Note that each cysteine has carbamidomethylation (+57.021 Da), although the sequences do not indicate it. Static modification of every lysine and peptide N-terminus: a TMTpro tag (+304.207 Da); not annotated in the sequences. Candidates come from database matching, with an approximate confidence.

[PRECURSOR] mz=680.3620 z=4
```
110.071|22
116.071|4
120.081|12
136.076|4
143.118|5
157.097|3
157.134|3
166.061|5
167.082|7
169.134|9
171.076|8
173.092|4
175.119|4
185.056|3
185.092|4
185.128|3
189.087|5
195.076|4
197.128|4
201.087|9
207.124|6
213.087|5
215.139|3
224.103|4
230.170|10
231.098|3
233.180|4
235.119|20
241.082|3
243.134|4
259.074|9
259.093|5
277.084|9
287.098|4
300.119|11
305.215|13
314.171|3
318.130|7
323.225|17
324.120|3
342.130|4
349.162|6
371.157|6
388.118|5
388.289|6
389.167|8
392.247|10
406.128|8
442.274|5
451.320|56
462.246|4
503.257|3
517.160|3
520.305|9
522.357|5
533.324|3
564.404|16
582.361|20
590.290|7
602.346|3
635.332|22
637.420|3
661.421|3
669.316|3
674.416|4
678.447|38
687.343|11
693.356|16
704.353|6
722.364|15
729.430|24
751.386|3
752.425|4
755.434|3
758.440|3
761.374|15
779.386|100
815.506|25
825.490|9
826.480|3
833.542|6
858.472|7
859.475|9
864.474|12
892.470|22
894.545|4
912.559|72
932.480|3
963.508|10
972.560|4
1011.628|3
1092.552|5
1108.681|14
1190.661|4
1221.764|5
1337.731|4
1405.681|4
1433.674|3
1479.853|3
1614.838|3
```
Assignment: SQDSGIAEM[Oxidation]EELPVPHNIK
How sure: 99%
Elemental formula: C105[13C]14H194N26[15N]4O39S
Precursor mass error: -0.1 ppm
Explained intensity: 65%
Bonds covered: 17 of 18
Measured neutral mass: 2717.419 Da
Order not shown by the fragments: none
Peak assignments: 779.386 is b5 | 912.559 is y5 | 451.320 is y1 | 678.447 is y3 | 815.506 is y4 | 110.071 is immonium H | 892.470 is b6 | 635.332 is b3 | 235.119 is int. PH | 564.404 is y2 | 722.364 is b4 | 761.374 is b5-18 | 1108.681 is y7 | 305.215 is tag ion | 864.474 is a6 | 392.247 is b1 | 963.508 is b7 | 277.084 is int. EM[Oxidation] | 259.074 is int. EM[Oxidation]-18 | 520.305 is b2 | 201.087 is int. AE | 169.134 is int. PV-28 | 406.128 is int. EM[Oxidation]E | 349.162 is int. PHN | 704.353 is b4-18 | 207.124 is int. PH-28 | 259.093 is int. EE | 388.118 is int. EM[Oxidation]E-18 | 1221.764 is y8 | 1092.552 is b8 | 243.134 is int. EL | 173.092 is int. AE-28 | 197.128 is int. PV | 462.246 is int. PHNI | 314.171 is int. IAE | 157.134 is int. IA-28 | 751.386 is a5 | 1011.628 is y6 | 185.128 is int. IA | 241.082 is int. EE-18 | 1433.674 is b11-64 | 215.139 is int. EL-28 | 661.421 is y3-17 | 1479.853 is y10 | 231.098 is int. EE-28

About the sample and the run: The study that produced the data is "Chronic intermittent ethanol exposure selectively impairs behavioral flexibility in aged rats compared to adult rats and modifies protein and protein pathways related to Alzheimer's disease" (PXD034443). organism=Rattus norvegicus. Conditions of this sample: material: hippocampus; time: young adult (8 weeks old at start); tmt mix: ethanol gavage and water gavage rats; fraction: 16. Digested with trypsin. Spectra from Q Exactive HF.